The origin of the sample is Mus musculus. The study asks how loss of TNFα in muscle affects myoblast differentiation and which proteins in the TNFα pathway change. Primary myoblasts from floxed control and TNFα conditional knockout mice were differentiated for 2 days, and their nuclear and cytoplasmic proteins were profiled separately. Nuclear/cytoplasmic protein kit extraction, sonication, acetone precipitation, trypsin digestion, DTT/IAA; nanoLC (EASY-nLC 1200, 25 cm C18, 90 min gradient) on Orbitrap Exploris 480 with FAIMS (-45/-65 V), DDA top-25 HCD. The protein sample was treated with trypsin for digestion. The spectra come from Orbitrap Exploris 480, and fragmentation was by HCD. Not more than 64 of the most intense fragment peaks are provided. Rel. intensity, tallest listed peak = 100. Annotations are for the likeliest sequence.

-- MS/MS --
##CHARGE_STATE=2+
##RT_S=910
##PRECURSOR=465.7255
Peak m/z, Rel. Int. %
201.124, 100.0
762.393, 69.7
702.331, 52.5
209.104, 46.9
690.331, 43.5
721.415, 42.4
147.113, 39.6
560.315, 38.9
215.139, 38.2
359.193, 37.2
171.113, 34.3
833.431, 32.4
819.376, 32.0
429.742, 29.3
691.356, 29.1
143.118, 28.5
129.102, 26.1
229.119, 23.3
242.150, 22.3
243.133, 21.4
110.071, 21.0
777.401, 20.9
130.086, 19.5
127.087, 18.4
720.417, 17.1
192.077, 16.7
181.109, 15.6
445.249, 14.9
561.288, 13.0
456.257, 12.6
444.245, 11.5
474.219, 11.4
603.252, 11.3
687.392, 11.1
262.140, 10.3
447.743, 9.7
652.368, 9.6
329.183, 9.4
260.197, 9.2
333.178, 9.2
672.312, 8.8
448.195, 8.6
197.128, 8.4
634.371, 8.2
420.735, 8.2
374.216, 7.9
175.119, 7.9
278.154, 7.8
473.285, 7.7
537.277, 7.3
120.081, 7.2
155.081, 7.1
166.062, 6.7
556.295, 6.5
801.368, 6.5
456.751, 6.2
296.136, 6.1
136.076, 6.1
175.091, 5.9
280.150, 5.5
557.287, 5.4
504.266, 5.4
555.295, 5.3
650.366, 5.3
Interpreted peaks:
| m/z | ion |
|---|---|
| 129.102 | y1-H2O |
| 130.086 | y1-NH3 |
| 147.113 | y1 |
| 201.124 | a2 |
| 229.119 | b2 |
| 262.140 | y2 |
| 359.193 | y3 |
| 474.219 | y4 |
| 702.331 | y6 |
Plausible peptides:
* DIVEDPDK (0.99)
Calculated mass: 929.4342 Da
Species: Mus musculus